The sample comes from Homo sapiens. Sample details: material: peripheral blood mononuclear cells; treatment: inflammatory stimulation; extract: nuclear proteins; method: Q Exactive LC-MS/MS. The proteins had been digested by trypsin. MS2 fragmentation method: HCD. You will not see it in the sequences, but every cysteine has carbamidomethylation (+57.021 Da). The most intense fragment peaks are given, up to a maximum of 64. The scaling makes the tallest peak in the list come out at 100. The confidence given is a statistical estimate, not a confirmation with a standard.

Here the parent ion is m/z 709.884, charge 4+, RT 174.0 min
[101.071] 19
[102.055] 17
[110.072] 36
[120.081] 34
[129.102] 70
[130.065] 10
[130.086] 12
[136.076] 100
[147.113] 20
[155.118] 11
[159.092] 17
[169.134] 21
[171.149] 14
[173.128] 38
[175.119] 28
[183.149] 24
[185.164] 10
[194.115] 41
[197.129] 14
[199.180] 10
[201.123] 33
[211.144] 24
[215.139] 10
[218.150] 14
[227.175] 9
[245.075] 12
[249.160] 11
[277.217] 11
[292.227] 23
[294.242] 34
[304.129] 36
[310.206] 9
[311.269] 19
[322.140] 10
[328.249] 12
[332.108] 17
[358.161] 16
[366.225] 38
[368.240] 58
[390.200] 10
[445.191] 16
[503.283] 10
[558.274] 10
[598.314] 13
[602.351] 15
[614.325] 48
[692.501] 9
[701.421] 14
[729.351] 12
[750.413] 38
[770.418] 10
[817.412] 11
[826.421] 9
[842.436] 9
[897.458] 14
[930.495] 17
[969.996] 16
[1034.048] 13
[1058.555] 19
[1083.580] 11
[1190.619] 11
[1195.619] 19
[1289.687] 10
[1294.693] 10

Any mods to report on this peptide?
No.

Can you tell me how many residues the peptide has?
Its length is 24 residues.

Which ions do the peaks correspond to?
y1 +R = 175.119, y6 = 817.412, y7 +L = 930.495, y8 +Q = 1058.555, y9 +H = 1195.619, y9²⁺ = 598.314, y10 +V = 1294.693, y16²⁺ = 969.996, y17²⁺ +K = 1034.048, y18²⁺ +V = 1083.580, b2 +LS = 201.123, b4 +DE = 445.191, b5 +L = 558.274, b7 +LV = 770.418, a2 = 173.128, SDE internal = 332.108, DEL internal = 358.161, immonium Q = 101.071, immonium E = 102.055, immonium H = 110.072

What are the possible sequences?
LSDELLVKSDLETVVHQLEQEKQR 99%

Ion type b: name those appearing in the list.
b2, b4, b5 and b7.

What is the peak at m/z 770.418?
Ion b7 is the peak at m/z 770.418: the first 7 residues (LSDELLV), charge 1+.

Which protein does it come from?
Centrosomal protein of 135 kDa (CEP135, Q66GS9), residues 382 to 405.

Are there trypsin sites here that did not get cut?
2, namely after K8 and K22.